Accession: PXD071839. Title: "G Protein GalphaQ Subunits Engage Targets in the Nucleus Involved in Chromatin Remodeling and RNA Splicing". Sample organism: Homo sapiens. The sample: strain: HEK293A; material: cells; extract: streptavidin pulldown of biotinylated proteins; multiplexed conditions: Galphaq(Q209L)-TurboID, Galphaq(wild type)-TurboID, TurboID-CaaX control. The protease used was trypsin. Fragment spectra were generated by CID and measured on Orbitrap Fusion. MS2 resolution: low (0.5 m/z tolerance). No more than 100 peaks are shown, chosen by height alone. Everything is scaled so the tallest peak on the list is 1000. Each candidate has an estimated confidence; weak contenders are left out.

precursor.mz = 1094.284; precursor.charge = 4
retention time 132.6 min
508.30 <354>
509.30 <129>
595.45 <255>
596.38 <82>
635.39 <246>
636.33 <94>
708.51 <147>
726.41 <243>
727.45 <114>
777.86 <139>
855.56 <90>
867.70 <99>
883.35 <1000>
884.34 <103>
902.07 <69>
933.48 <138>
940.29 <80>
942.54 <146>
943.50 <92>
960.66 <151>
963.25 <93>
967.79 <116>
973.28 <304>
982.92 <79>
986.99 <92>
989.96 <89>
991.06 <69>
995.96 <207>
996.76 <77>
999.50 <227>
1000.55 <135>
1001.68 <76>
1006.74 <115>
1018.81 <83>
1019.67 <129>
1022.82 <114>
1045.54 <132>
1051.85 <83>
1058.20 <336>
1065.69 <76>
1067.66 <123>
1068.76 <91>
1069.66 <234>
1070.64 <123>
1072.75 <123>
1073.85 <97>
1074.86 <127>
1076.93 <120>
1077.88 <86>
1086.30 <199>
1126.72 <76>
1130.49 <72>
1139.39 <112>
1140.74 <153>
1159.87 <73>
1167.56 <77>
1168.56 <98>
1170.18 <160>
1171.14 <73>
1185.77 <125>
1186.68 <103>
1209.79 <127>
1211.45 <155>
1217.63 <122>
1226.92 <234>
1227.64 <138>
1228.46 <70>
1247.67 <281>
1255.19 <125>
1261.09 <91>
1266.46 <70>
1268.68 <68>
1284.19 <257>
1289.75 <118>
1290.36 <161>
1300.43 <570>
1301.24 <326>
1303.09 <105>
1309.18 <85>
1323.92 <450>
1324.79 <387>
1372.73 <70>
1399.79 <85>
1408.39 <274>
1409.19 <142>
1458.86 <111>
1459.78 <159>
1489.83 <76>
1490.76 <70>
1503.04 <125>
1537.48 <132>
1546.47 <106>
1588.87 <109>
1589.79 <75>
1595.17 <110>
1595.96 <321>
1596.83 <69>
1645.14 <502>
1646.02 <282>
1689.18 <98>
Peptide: (tmtpro)-EQAQQAGLDDEVPHGQESDLFSETSSVVSGSEMSGK(tmtpro), probability 0.99
Modified residues: a TMTpro tag on the N-terminus and a TMTpro tag on K36 | Chemical formula: C170[13C]14H291N45[15N]4O71S | Matched intensity: 33% | Bond coverage: 16 of 35 | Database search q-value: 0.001 | Protein: Elongator complex protein 1 (ELP1, O95163) | Residues: 1146-1181 | Measured neutral mass: 4373.107 Da | Order not shown by the fragments: E1-A6, G7-L8, D9-E11, P13-D19, S22-E23, T24-V27, G35-K36
Ions assigned: 508.30 y2, 509.30 y2 isotope, 595.45 y3, 596.38 y3 isotope, 726.41 y4, 727.45 y4 isotope, 855.56 y5, 942.54 y6, 943.50 y6 isotope, 960.66 b6, 999.50 y7, 1000.55 y7 isotope, 1130.49 b8, 1167.56 y9-H2O, 1168.56 y9-NH3, 1170.18 b19++, 1185.77 y9, 1186.68 y9 isotope, 1217.63 b20-H2O++ or a9, 1226.92 b20++, 1227.64 b9-H2O, 1228.46 b9-H2O isotope, 1300.43 b21++, 1408.39 b23++, 1458.86 y12 or b24++, 1489.83 b11, 1490.76 b11 isotope, 1588.87 b12, 1589.79 b12 isotope, 1595.17 b27++, 1645.14 b28++